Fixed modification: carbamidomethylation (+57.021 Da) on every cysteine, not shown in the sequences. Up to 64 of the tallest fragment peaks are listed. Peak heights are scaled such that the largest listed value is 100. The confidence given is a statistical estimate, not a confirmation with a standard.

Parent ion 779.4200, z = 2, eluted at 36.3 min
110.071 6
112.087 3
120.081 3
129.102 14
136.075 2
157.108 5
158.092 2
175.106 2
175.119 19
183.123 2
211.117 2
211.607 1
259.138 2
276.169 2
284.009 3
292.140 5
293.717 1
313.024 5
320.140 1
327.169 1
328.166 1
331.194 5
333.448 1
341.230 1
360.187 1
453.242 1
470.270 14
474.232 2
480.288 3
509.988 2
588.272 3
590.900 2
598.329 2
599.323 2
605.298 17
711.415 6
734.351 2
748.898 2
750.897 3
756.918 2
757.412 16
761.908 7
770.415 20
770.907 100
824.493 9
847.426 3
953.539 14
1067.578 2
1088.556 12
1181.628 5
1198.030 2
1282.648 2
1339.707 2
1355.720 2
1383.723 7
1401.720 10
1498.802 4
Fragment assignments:
175.119	y1
276.169	y2
605.298	y5
734.351	y6
847.426	y7
1088.556	y9
1401.720	y12
341.230	b3
470.270	b4
598.329	b5
711.415	b6
824.493	b7
953.539	b8
1067.578	b9
1181.628	b10
1383.723	b12
157.108	y1-H2O
158.092	y1-NH3
259.138	y2-NH3
360.187	y3-NH3
474.232	y4-NH3
588.272	y5-NH3
211.117	b2-NH3
453.242	b4-NH3
1355.720	a12
770.415	prec-H2O^2
770.907	prec-NH3^2
112.087	imm. R-NH3
Potential peptides:
- RALEQLLENNTTR (confidence 99%)
Theoretical neutral mass: 1556.8271 Da; Precursor mass error: -1.0 ppm; Bond coverage: 11 of 12; Protein match: Zinc finger FYVE domain-containing protein 1 (ZFYVE1, Q9HBF4); Measured neutral mass: 1556.825 Da

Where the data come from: Sample from Homo sapiens. Digestion of the proteins employed trypsin. Fragmentation: HCD.